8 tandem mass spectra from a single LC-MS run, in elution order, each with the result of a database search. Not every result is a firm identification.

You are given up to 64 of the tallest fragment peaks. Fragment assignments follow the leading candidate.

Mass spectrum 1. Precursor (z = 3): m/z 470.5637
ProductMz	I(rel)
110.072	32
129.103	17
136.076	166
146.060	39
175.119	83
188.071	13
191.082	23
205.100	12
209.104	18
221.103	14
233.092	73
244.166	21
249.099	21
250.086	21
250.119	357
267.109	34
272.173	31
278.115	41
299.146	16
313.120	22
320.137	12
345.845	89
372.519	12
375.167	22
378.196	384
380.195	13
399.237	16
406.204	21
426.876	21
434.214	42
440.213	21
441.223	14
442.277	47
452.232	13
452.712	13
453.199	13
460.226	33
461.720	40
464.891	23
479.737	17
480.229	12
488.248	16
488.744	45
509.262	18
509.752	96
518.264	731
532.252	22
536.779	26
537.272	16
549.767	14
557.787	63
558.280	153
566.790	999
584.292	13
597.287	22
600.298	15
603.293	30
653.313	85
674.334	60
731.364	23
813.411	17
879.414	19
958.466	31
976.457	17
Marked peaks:
175.12 → y1 +R
441.22 → y7++
518.26 → y9++ +PG
345.85 → y9+++
566.79 → y10++ +P
378.20 → y10+++
278.12 → b2 +NY
375.17 → b3 +P
509.75 → y9-NH3++
558.28 → y10-NH3++
250.12 → a2
464.89 → prec-NH3+++
380.20 → int(PPGQ)
110.07 → immonium H
136.08 → immonium Y
Suggested sequence: NYPPGQHGNNRR (confidence 0.30); something unlisted (confidence 0.70)

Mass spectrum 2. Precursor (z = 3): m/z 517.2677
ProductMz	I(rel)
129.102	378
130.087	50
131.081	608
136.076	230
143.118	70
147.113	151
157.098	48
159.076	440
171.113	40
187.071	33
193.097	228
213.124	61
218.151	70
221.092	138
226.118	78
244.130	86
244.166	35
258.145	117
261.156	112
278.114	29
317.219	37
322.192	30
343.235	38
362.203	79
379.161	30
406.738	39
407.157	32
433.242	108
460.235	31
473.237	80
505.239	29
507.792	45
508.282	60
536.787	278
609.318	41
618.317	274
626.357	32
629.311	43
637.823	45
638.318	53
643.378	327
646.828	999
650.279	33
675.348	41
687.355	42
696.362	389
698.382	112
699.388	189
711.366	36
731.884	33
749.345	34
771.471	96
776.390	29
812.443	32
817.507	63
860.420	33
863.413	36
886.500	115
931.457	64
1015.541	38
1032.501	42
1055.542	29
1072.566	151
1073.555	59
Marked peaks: no assignments
Suggested sequence: none found

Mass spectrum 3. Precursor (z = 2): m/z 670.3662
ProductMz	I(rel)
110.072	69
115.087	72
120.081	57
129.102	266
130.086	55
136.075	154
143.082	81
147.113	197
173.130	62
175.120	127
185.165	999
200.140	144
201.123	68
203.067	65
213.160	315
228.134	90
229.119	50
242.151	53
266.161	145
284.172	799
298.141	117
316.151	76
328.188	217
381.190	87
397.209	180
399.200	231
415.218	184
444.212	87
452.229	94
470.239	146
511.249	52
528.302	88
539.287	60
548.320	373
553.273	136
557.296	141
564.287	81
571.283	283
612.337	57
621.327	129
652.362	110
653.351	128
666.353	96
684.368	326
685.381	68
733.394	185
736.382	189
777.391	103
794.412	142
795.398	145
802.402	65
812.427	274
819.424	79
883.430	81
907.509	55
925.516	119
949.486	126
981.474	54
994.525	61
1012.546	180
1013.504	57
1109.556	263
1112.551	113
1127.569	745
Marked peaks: no assignments
Suggested sequence: not identified

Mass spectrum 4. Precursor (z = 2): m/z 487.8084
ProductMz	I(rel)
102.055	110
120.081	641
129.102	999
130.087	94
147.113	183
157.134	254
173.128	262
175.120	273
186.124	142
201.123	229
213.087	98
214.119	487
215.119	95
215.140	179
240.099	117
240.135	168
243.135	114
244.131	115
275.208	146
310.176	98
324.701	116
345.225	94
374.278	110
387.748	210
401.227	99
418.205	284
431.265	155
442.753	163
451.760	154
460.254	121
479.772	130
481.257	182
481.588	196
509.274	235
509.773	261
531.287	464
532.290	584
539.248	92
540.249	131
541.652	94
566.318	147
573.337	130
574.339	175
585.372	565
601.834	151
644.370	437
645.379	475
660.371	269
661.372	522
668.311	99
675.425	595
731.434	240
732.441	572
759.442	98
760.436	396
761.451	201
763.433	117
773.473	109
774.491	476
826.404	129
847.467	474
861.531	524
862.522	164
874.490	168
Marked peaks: no assignments
Suggested sequence: unassigned

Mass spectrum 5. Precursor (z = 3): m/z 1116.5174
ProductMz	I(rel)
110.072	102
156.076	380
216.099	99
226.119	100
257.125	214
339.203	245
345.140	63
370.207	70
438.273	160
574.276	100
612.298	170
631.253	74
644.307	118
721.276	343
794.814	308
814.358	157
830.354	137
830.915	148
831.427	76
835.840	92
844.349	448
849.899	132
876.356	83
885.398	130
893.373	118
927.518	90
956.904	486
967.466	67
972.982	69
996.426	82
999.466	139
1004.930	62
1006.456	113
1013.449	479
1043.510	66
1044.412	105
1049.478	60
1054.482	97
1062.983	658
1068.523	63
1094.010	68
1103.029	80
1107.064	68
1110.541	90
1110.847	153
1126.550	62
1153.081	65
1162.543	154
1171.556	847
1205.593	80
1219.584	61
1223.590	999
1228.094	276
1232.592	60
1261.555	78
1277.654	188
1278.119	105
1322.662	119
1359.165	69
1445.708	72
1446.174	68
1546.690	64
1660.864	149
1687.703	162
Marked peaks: no assignments
Suggested sequence: unknown

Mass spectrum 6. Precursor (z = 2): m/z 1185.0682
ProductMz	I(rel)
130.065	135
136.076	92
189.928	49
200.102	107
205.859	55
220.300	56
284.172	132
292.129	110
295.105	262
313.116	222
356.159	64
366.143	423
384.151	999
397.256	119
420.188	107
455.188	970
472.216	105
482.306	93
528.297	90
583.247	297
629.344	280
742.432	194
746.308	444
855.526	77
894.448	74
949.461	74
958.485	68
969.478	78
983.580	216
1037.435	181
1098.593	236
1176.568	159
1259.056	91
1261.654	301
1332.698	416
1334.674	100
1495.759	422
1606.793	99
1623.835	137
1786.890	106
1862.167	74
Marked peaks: no assignments
Suggested sequence: unknown

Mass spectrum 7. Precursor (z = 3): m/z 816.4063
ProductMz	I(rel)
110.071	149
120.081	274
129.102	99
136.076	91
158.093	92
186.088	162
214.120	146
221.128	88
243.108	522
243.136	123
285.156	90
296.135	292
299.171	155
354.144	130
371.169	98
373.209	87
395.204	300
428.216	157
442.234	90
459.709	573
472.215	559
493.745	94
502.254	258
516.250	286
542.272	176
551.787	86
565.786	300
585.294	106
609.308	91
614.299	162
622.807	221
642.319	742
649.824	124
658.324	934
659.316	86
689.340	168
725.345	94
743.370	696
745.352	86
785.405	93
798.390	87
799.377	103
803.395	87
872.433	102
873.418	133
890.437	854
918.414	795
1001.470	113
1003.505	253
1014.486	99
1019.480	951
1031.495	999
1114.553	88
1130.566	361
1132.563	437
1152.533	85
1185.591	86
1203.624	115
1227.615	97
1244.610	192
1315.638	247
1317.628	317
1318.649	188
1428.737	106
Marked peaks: no assignments
Suggested sequence: unassigned

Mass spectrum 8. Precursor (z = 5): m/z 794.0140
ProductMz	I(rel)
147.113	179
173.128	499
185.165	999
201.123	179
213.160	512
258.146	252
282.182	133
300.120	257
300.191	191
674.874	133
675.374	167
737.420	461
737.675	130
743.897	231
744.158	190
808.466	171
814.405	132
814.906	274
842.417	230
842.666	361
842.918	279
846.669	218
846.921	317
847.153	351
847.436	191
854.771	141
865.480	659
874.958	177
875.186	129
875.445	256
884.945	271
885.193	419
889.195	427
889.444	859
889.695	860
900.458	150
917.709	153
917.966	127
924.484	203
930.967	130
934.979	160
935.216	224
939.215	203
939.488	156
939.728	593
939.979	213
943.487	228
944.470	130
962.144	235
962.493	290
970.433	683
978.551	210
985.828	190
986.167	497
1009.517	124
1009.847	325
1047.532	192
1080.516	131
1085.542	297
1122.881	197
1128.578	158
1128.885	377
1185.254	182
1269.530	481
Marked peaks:
147.11 → y1 +K
674.87 → y12++
874.96 → y16++
943.49 → y17++ +H
962.14 → y26+++
985.83 → y27+++ +A
1009.52 → y28+++ +A
1047.53 → y29+++ +N
1085.54 → y30+++ +N
1185.25 → y33+++ +GLE
213.16 → b2 +VI
300.19 → b3 +S
924.48 → y9-NH3
934.98 → y17-NH3++
282.18 → b3-H2O
808.47 → b8-H2O
185.17 → a2
258.15 → int(SLG)
675.37 → y12++ isotope
986.17 → y27+++ isotope
1009.85 → y28+++ isotope
Suggested sequence: VISLGLENNAADAHALYNTLHDGIDFIFREGNPAGIK (confidence 0.90)
Theoretical neutral mass: 3965.0072 Da | Protein match: 4-hydroxy-tetrahydrodipicolinate synthase (dapA, F0RF94)

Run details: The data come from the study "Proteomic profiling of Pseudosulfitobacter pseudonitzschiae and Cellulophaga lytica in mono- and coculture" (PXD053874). Organisms in this study: Cellulophaga lytica and Pseudosulfitobacter pseudonitzschiae. Cells harvested from RMAR agar plates, lysed in SDS/DTT buffer by sonication, digested using protein aggregation capture on microparticles; nano-LC (nLC1000) Orbitrap Exploris 480 data-dependent MS/MS, label-free quantification with MaxQuant. Sample conditions: material: cells from agar colonies; medium: RMAR agar (1.2% agar). Cleavage enzyme: trypsin. MS instrument: Orbitrap Exploris 480 | fragmentation: HCD.